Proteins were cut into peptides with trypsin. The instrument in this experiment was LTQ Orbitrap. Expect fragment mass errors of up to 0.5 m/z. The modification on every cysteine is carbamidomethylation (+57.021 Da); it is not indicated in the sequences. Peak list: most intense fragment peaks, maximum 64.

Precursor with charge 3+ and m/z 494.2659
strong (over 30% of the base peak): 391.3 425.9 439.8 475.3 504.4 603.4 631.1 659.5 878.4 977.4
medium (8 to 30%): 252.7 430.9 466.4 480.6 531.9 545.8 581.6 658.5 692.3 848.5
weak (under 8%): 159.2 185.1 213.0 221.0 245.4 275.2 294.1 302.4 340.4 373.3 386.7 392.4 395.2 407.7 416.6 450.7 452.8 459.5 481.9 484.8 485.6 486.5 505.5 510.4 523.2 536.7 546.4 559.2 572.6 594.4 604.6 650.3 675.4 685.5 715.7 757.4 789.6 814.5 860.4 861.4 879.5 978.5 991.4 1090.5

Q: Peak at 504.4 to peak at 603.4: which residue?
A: The difference is 99.0, which corresponds to valine (V), residue mass 99.1.

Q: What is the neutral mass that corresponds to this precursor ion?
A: The m/z less the proton mass (1.00728), all multiplied by 3, is 1479.776 Da.

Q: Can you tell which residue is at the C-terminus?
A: Residue: lysine (K).

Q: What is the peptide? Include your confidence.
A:
* YGVKDEWVLPFK (confidence 0.99)

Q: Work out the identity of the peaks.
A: 391.3 = y3, 504.4 = y4, 439.8 = b7²⁺, 603.4 = y5, 659.5 = y11²⁺, 878.4 = b7, 631.1 = y10²⁺, 977.4 = b8, 692.3 = b6, 252.7 = y4²⁺, 480.6 = b8-H2O²⁺, 581.6 = y9²⁺, 430.9 = b7-H2O²⁺, 545.8 = b9²⁺, 294.1 = y2, 505.5 = y4+i, 395.2 = y6²⁺, 392.4 = y3+i, 604.6 = y5+i, 221.0 = b2, 789.6 = y6, 879.5 = b7+i, 594.4 = b10²⁺, 159.2 = Imm-W, 860.4 = b7-H2O, 978.5 = b8+i, 1090.5 = b9

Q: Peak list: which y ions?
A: y2, y3, y4, y5, y6, y9, y10 and y11.

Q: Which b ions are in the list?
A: b2, b6, b7, b8, b9 and b10.

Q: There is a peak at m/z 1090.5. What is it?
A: The peak at m/z 1090.5 belongs to b9, i.e. the first 9 residues (YGVKDEWVL), charge 1+.

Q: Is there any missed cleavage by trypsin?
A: n = 1; after K4.